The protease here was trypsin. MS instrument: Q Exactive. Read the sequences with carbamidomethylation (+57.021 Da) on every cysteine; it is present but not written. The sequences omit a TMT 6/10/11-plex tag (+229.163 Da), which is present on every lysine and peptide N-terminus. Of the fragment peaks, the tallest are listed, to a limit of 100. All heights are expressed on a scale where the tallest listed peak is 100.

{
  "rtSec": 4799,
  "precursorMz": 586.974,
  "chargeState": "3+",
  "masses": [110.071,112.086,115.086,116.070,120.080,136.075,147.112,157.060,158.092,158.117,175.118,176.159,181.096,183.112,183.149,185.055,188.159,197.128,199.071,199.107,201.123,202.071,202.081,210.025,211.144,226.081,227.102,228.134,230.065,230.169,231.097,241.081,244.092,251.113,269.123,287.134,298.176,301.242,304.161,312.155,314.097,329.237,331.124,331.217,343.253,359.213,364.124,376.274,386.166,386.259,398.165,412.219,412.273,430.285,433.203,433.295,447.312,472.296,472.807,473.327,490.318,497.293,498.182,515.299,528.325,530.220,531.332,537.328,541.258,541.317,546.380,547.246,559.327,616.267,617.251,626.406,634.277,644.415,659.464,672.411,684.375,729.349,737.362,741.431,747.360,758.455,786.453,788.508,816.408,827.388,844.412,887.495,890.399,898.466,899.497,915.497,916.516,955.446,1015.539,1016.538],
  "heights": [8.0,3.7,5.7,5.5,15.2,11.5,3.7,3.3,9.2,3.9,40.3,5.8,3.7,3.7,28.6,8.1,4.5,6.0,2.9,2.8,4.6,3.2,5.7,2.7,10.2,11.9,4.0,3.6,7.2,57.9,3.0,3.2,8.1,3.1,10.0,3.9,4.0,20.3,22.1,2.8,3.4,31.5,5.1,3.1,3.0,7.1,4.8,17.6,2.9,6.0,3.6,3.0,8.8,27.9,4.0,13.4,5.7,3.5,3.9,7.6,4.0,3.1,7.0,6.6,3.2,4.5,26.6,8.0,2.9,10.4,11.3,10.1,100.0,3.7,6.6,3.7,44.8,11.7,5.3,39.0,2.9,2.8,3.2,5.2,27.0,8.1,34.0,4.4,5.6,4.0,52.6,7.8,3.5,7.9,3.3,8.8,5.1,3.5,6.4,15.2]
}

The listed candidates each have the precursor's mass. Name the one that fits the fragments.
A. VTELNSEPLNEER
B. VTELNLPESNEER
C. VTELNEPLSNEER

The peptide is VTELNEPLSNEER (C).

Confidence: 99%
Annotated peaks: 112.09 immonium R-17; 158.09 y(1)-17; 175.12 y(1); 183.11 internal-LS-18; 183.15 internal-PL-28; 199.11 internal-EP-28; 201.12 internal-LS; 202.08 internal-SN; 211.14 internal-PL; 226.08 internal-NE-18; 227.10 internal-EP; 228.13 internal-LN; 230.17 whole tag; 231.10 internal-TE; 244.09 internal-NE; 287.13 y(2)-17; 298.18 internal-PLS; 301.24 a(1); 304.16 y(2); 329.24 b(1); 331.12 internal-SNE; 412.22 internal-PLSN; 412.27 b(2)-18; 430.29 b(2); 433.20 y(3); 530.22 y(4)-17; 531.33 a(3); 541.26 internal-PLSNE; 541.32 b(3)-18; 547.25 y(4); 559.33 b(3); 616.27 y(5)-18; 617.25 y(5)-17; 634.28 y(5); 644.42 a(4); 672.41 b(4); 729.35 y(6)-18; 747.36 y(6); 758.46 a(5); 786.45 b(5); 827.39 y(7)-17; 844.41 y(7); 887.50 a(6); 898.47 b(6)-17; 915.50 b(6); 955.45 y(8)-18